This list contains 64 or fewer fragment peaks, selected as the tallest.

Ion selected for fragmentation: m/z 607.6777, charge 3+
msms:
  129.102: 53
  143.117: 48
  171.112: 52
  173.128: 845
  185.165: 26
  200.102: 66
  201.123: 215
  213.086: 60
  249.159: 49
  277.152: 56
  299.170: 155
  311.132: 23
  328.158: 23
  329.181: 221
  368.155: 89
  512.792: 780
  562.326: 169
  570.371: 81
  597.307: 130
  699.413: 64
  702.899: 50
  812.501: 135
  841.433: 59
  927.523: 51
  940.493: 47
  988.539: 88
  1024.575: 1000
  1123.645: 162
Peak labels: 1024.575 -> y9; 173.128 -> a2; 512.792 -> y9^2; 329.181 -> b3; 201.123 -> b2; 562.326 -> y10^2; 1123.645 -> y10; 299.170 -> int QGI; 812.501 -> y7; 570.371 -> y5; 200.102 -> int QA; 699.413 -> y6; 213.086 -> int PD; 129.102 -> y1-H2O; 171.112 -> int GI; 927.523 -> y8; 702.899 -> y13-NH3^2; 143.117 -> int GI-CO; 328.158 -> int QAQ
Assignment: SIQAQGIVPDIEVRPAK, 0.99
Monoisotopic mass: 1820.0156 Da
Mass error: -2.4 ppm
Intensity explained: 88%
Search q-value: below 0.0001
Source protein: Carboxy-terminal-processing protease (ctpA, Q88CX2)
Protein positions: 360-376
Precursor neutral mass: 1820.011 Da

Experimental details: Sample: Pseudomonas putida KT2440. Recorded for this sample: strain: PaW85 (KT2440 isogenic); material: whole cells; genotype: rluA deletion; medium: M9 glucose + casamino acids; time: mid-log phase. Proteolytic enzyme: trypsin. Spectrometer: LTQ Orbitrap XL.